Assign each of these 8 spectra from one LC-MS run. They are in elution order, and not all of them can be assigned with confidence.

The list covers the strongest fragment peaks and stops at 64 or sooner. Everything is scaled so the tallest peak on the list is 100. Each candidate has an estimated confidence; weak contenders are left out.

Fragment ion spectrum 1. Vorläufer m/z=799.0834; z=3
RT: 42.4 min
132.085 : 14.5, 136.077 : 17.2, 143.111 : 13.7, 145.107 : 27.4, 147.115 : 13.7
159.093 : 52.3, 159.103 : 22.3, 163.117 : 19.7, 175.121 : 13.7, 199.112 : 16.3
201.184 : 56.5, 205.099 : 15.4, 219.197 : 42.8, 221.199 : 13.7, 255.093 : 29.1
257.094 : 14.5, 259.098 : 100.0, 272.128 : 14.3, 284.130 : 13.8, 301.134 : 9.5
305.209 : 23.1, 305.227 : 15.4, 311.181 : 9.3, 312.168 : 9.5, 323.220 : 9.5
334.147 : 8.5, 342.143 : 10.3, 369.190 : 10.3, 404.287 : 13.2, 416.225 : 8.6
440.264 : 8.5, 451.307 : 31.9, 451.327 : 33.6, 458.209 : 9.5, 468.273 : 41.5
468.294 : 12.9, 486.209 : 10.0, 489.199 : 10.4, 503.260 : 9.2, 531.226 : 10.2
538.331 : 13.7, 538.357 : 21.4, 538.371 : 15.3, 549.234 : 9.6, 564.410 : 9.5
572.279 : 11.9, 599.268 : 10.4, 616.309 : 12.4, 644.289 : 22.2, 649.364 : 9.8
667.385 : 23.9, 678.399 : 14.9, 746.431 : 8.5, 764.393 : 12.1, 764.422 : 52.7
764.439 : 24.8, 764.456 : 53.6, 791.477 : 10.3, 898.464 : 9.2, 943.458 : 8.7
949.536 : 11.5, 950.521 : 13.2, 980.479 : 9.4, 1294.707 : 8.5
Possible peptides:
  FGENTIIANIDTGVWPESK[iTRAQ8plex] (confidence 90%)
Fragment annotation: 159.093 immonium W, 205.099 b2, 531.226 b5-H2O, 538.357 y2, 549.234 b5, 667.385 y3, 746.431 y4-H2O, 764.439 y4, 943.458 b9-NH3, 950.521 y5

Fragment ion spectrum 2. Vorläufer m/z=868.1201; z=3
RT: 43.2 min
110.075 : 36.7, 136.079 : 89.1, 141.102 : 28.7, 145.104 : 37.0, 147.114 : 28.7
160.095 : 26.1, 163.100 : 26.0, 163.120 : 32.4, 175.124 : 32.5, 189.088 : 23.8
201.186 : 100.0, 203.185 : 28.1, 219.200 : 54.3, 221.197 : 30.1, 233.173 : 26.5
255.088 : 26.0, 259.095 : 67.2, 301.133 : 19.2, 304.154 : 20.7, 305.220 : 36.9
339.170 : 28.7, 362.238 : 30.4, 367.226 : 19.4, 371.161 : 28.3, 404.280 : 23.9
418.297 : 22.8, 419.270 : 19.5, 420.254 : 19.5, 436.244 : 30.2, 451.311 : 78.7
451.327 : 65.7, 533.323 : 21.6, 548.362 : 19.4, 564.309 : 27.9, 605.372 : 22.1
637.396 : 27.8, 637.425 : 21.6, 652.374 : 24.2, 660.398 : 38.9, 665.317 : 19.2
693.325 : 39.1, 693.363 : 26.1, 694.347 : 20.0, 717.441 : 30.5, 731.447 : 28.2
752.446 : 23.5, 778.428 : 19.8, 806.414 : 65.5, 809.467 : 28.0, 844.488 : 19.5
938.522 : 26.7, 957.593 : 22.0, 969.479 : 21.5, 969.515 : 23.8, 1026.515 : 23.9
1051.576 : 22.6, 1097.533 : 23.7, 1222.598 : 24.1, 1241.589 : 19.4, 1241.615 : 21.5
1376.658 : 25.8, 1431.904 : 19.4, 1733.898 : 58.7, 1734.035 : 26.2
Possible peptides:
  [iTRAQ8plex]-MQEIYGASGYFLEGN[Deamidated]SVK[iTRAQ8plex] (confidence 99%)
Fragment annotation: 451.311 y1, 564.309 b2, 637.425 y3, 693.363 b3, 752.446 y4, 809.467 y5, 938.522 y6, 969.515 b5, 1026.515 b6, 1051.576 y7, 1241.615 b9

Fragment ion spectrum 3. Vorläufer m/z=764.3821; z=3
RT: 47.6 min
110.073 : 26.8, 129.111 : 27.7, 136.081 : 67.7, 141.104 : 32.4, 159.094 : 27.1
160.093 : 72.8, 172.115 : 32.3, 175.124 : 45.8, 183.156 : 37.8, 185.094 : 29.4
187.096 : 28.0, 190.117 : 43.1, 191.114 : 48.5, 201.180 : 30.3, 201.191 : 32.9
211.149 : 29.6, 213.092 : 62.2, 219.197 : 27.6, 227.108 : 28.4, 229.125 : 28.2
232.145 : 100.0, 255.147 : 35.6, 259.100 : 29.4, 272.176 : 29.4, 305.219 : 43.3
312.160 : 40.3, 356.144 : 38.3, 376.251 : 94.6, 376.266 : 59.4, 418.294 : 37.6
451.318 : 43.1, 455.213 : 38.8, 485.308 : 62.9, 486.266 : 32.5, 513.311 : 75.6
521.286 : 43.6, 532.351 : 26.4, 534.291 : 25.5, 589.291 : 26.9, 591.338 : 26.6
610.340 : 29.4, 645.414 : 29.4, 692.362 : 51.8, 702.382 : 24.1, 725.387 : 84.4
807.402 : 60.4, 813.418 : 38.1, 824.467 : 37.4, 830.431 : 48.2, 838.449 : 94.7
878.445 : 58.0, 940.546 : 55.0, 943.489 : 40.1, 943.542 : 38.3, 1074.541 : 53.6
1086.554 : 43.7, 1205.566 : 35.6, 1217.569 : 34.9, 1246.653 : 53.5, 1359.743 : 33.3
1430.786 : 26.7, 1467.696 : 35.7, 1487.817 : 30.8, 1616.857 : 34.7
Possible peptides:
  [iTRAQ8plex]-AHPDVFN[Deamidated]MMLQILEDGR (confidence 95%)
Fragment annotation: 110.073 immonium H, 376.251 b1, 485.308 a2, 486.266 b6(2+), 513.311 b2, 589.291 y5, 702.382 y6, 725.387 b4, 813.418 y7-NH3, 824.467 b5, 830.431 y7, 1074.541 y9, 1086.554 b7, 1217.569 b8, 1467.696 y12

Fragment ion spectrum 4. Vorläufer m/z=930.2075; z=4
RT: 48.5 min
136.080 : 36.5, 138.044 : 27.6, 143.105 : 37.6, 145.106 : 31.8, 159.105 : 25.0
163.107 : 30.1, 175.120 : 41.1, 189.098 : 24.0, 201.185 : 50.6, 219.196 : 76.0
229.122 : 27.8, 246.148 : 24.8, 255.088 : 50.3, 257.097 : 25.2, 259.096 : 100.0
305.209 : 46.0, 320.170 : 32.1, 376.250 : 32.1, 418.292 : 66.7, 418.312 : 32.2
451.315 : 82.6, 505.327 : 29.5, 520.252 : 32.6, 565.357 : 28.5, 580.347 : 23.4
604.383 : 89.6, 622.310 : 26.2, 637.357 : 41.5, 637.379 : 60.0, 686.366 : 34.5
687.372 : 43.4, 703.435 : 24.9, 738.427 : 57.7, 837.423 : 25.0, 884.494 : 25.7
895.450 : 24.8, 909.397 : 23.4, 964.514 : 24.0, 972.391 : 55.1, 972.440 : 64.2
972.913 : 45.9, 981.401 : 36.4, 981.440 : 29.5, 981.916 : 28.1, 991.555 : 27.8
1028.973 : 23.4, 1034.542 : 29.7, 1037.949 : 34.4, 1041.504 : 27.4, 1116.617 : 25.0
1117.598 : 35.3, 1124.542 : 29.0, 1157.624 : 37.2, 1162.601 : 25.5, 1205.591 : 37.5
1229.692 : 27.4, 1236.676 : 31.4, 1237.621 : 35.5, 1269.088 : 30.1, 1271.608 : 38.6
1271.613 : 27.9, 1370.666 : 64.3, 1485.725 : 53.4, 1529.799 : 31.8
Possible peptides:
  [iTRAQ8plex]-LFFHDC[Carbamidomethyl]FVN[Deamidated]GC[Carbamidomethyl]DGSILLDDTSNFTGEK[iTRAQ8plex] (confidence 80%)
  [iTRAQ8plex]-LFFHDC[Carbamidomethyl]FVNGC[Carbamidomethyl]DGSILLDDTSNFTGEK[iTRAQ8plex] via the M+1 peak (confidence 5%)
Fragment annotation (first sequence): 305.209 cleaved tag, 418.292 b1, 451.315 y1, 565.357 b2, 637.379 y3, 738.427 y4, 909.397 b12(2+), 964.514 b5, 972.913 b14-NH3(2+), 1028.973 b15-H2O(2+), 1037.949 b15(2+), 1124.542 b6, 1271.613 b7, 1370.666 b8, 1485.725 b9

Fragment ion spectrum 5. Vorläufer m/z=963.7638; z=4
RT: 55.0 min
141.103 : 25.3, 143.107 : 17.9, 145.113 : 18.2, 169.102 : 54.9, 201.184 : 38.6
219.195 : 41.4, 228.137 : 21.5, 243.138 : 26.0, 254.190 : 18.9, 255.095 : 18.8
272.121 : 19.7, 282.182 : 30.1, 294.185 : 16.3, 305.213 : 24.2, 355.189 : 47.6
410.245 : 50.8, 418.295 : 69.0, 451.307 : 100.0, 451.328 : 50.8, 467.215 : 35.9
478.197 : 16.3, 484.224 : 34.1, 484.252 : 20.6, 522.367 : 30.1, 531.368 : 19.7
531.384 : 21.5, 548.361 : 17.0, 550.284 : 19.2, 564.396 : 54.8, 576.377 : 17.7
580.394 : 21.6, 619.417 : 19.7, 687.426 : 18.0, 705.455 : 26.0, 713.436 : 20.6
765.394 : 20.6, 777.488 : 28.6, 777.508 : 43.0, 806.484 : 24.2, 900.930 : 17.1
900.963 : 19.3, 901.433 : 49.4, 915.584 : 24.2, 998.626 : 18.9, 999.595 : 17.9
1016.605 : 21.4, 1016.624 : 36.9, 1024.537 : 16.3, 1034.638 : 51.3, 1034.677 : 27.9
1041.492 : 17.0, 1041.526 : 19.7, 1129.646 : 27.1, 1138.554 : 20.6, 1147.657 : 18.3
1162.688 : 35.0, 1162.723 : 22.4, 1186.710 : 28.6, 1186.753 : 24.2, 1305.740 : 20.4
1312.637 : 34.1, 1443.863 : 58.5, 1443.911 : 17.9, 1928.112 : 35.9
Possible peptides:
  [iTRAQ8plex]-IISSPLTMASFGDVINVPSYESVNSMFHAK[iTRAQ8plex] via the M+2 peak (confidence 55%)
  [iTRAQ8plex]-IISSPLTMASFGDVINVPSYESVN[Deamidated]SMFHAK[iTRAQ8plex] via the M+1 peak (confidence 25%)
  [iTRAQ8plex]-IISSPLTMASFGDVIN[Deamidated]VPSYESVNSMFHAK[iTRAQ8plex] via the M+1 peak (confidence 10%)
Fragment annotation (first sequence): 305.213 cleaved tag, 418.295 b1, 531.384 b2, 687.426 b4-H2O, 705.455 b4, 806.484 y4, 900.963 y13(2+), 915.584 b6, 998.626 b7-H2O, 1016.624 b7, 1024.537 y6, 1129.646 b8-H2O, 1147.657 b8, 1305.740 b10

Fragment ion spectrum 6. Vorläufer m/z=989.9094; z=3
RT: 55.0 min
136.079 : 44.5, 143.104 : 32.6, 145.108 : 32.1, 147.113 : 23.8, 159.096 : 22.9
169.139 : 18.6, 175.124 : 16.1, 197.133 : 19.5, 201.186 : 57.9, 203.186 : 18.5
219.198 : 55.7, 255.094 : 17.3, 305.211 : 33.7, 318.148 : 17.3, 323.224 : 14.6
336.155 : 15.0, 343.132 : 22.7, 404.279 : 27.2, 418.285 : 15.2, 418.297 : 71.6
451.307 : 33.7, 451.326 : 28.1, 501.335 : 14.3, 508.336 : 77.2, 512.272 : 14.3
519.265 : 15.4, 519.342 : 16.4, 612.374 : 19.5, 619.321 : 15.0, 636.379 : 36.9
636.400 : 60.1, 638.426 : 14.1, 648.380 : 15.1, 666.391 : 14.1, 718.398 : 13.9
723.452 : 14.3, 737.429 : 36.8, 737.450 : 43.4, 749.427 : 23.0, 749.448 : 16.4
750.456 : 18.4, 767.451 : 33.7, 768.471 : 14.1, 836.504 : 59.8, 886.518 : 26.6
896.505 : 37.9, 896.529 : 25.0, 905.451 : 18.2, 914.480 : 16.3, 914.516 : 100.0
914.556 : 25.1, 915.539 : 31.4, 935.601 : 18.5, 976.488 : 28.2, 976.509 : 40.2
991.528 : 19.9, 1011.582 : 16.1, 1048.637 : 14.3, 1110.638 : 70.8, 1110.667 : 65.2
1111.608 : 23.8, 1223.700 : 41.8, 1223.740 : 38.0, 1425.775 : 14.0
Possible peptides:
  [iTRAQ8plex]-ITFTFPVINSSAYTALVVTGAGK[iTRAQ8plex] via the M+2 peak (confidence 80%)
  [iTRAQ8plex]-ITFTFPVIN[Deamidated]SSAYTALVVTGAGK[iTRAQ8plex] via the M+1 peak (confidence 15%)
Fragment annotation (first sequence): 305.211 cleaved tag, 336.155 AYT internal, 418.297 b1, 451.326 y1, 501.335 b2-H2O, 508.336 y2, 519.342 b2, 636.400 y4, 638.426 a3, 737.450 y5, 749.448 b4-H2O, 750.456 b4-H2O+i, 767.451 b4, 836.504 y6, 896.529 b5-H2O, 914.516 b5, 935.601 y7, 1011.582 b6, 1110.638 b7, 1223.740 b8

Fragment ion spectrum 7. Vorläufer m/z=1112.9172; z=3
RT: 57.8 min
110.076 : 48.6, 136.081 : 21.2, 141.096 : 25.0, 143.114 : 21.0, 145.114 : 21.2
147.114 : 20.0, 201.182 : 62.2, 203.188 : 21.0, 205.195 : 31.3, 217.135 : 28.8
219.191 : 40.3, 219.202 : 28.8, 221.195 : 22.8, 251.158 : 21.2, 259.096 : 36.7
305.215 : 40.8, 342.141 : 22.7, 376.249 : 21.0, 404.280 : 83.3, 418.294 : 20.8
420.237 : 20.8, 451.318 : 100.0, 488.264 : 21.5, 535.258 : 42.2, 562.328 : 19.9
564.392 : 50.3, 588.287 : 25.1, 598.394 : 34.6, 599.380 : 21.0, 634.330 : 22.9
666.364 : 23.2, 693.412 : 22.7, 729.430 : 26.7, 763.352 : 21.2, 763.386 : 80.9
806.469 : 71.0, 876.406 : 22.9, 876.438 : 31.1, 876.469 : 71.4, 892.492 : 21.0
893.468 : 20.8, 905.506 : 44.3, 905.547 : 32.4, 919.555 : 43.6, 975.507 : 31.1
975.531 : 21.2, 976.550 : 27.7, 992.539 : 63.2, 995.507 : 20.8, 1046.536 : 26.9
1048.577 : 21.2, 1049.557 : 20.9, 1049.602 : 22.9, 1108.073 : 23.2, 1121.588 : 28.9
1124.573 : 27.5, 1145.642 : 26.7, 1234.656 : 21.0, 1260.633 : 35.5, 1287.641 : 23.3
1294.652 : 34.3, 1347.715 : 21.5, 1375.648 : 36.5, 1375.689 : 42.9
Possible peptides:
  [iTRAQ8plex]-VTGMLLEMDQSEVIHLIESPEDLK[iTRAQ8plex] via the M+2 peak (confidence 55%)
  [iTRAQ8plex]-VTGMLLEMDQ[Deamidated]SEVIHLIESPEDLK[iTRAQ8plex] via the M+1 peak (confidence 35%)
Fragment annotation (first sequence): 404.280 b1, 451.318 y1, 488.264 y6-NH3(2+), 564.392 y2, 806.469 b5, 905.506 y5, 919.555 b6, 975.531 y6-NH3, 992.539 y6, 1048.577 b7, 1121.588 y7, 1234.656 y8, 1294.652 b9

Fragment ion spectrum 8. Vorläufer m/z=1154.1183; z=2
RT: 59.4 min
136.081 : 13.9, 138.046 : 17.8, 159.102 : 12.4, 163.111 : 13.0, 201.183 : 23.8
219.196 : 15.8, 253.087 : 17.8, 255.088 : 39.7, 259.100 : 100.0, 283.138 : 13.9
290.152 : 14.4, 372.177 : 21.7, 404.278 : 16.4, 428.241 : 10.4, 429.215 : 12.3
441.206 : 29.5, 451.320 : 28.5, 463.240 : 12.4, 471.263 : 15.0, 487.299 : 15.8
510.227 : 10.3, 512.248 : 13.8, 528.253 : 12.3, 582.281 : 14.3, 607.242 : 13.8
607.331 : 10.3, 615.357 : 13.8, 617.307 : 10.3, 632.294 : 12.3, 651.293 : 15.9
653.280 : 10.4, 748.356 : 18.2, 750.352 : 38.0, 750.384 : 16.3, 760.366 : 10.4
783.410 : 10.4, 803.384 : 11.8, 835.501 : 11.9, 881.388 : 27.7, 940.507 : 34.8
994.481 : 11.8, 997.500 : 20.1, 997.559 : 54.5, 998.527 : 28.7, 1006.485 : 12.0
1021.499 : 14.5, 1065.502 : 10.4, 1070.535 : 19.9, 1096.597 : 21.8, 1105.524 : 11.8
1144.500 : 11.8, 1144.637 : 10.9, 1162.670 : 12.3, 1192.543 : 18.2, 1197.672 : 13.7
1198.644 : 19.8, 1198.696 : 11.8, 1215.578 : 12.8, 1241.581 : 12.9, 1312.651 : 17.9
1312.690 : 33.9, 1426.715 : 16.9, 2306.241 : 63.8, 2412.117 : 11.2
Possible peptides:
  [iTRAQ8plex]-LC[Carbamidomethyl]AVMLDTVGPEVQVVNR via the M+3 peak (confidence 75%)
Fragment annotation: 487.299 y4, 615.357 y5, 940.507 y8, 997.559 y9, 1096.597 y10, 1197.672 y11, 1312.690 y12

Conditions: The material is from Arachis hypogaea. Sample details: run type: fraction series; material: shell; extract: high-pH reversed-phase peptide fraction; itraq channels: mixed treatment conditions. Digestion protease: trypsin. Which instrument? TripleTOF 5600.